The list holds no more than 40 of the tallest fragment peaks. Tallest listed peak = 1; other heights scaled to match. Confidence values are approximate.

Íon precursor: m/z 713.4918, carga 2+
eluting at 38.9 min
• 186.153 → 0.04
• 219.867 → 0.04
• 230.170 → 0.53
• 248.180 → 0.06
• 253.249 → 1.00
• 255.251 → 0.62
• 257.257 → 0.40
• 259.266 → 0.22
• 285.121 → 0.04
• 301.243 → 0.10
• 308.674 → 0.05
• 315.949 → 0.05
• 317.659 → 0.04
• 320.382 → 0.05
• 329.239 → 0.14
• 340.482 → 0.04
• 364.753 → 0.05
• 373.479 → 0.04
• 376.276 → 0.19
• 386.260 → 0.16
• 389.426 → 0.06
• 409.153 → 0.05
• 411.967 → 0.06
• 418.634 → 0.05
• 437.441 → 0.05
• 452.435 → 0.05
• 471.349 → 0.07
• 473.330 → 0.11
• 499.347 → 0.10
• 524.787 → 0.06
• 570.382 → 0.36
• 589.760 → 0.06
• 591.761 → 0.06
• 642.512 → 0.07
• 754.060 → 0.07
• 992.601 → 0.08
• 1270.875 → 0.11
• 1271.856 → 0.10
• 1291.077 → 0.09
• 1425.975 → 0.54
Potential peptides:
1) (+229.16)-VGIK(+229.16)PPK(+229.16), 0.98
PTMs: a TMT 6/10/11-plex tag on the N-terminus, a TMT 6/10/11-plex tag on K4 and a TMT 6/10/11-plex tag on K7
Molecular formula: C59[13C]12H123N12[15N]3O14
Theoretical neutral mass: 1424.9688 Da
Mass error: +0.2 ppm
Share of listed intensity explained: 37%
Bond coverage: 6 of 6
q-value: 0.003
Stretches of unproven order: none
Peak annotations: {"230.170": "cleaved tag", "301.243": "a1", "329.239": "b1", "376.276": "y1", "386.260": "b2", "471.349": "a3", "473.330": "y2", "499.347": "b3", "570.382": "y3", "1425.975": "parent"}

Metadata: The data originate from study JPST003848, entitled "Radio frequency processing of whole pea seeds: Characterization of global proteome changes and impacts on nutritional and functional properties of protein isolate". Sample species: Lathyrus oleraceus subsp. oleraceus. Experimental condition: material: seed protein isolate. Enzymatic digestion was performed using trypsin. Spectra were acquired on Q Exactive.